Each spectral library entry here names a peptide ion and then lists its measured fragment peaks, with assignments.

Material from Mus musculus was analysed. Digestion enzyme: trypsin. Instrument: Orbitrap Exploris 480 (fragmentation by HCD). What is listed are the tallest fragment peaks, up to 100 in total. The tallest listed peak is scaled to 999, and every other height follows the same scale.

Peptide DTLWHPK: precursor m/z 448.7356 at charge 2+
110.071=652[imm H] 120.081=244 126.055=88 129.066=77 129.102=685[y1-H2O] 130.087=207[y1-NH3] 136.076=349 141.102=59 143.658=54 144.066=572
147.113=441[y1] 159.092=268[imm W] 160.323=52 161.217=53 164.427=51 169.133=122 171.077=149 175.119=167 185.056=65 185.165=59
187.108=132 187.143=255[int(TL-CO)] 189.087=931[a2] 195.088=92 197.129=152[int(TL-H2O)] 199.071=254[b2-H2O] 200.956=56 201.122=130 210.026=90 213.088=74
215.140=172[int(TL)] 217.082=491[b2] 219.081=88 226.154=82[y2-H2O] 235.120=149[int(HP)] 239.114=105 240.135=66 244.166=999[y2] 247.076=177 262.139=130
284.160=151 296.149=121[int(WH-CO)] 307.119=103 312.156=228[b3-H2O] 324.146=678[int(WH)] 335.172=71 339.195=61 340.698=203[y5++] 345.204=68 357.248=78
363.216=117[y3-H2O] 370.755=90 381.225=389[y3] 384.699=115 390.636=90 391.218=88[y6++] 396.210=76 396.721=78 418.700=78 431.204=71
431.706=115 432.194=104 433.253=72 437.231=547[int(LWH)] 439.280=132 439.732=91[parent-H2O++] 440.216=423 440.711=123 509.271=63 538.156=71
557.295=60 567.303=940[y4] 626.306=69 653.324=204 654.338=98 655.508=63 665.365=163 666.356=88 680.389=907[y5] 683.440=128
782.342=109 783.318=122 798.363=66
Probability: 99%